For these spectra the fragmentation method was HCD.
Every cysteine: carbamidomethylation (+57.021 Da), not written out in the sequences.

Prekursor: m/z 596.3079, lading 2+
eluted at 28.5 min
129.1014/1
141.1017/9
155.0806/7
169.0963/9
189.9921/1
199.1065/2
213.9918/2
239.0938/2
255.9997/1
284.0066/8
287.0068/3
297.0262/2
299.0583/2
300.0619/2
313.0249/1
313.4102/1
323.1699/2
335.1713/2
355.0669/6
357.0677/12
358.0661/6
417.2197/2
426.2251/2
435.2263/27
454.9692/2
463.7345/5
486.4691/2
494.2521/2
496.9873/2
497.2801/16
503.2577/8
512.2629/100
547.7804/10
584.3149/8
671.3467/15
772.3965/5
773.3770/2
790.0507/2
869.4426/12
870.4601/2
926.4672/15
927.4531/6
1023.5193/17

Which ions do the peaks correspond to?
141.10 (a2); 155.08 (int PG); 169.10 (b2); 199.11 (int PT); 323.17 (b4); 426.23 (y9-H2O^2); 435.23 (y9^2); 463.73 (y10^2); 497.28 (y5); 503.26 (b6-H2O); 512.26 (y11^2); 547.78 (y12^2); 584.31 (y6); 671.35 (y7); 772.40 (y8); 869.44 (y9); 926.47 (y10); 1023.52 (y11)

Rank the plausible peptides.
PAPGPTSSPGPAR
Estimated confidence: 0.99

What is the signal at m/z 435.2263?
m/z 435.2263 corresponds to y9^2, i.e. the last 9 residues (PTSSPGPAR), charge 2+.

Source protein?
Tetratricopeptide repeat protein 9B (TTC9B, Q8N6N2), residues 109 to 121.